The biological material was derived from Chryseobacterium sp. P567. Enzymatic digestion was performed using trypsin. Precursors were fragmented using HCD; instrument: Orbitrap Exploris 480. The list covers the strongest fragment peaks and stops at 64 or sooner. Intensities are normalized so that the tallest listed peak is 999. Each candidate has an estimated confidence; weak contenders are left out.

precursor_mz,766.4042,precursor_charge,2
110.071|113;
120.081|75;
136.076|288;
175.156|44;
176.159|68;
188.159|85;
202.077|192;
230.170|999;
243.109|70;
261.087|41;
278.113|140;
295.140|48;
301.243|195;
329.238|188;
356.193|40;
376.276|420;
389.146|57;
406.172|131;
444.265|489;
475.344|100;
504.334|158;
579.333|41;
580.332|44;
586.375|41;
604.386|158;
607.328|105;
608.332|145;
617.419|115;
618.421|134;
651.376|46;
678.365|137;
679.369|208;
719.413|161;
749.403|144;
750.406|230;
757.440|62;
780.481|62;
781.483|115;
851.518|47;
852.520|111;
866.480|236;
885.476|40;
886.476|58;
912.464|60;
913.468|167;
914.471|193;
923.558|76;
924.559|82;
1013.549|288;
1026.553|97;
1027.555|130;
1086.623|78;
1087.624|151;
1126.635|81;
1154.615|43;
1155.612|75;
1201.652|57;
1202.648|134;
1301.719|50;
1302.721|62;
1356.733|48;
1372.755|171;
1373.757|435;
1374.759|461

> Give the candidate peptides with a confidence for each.
YNQLFFDEVK(+229.16) (confidence 99%)

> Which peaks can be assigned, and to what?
{"imm F": 120.08, "imm Y": 136.08, "cleaved tag": 230.17, "b2-NH3": 261.09, "b2": 278.11, "int(NQL)": 356.19, "y1": 376.28, "b3-NH3": 389.15, "b3": 406.17, "y2": 475.34, "y3-H2O": 586.38, "y3": 604.39, "y4": 719.41, "y5": 866.48, "y6": 1013.55, "y7": 1126.64}

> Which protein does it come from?
Uncharacterized protein (EU348_11700, A0A411DN66, Chryseobacterium indologenes), residues 169 to 178.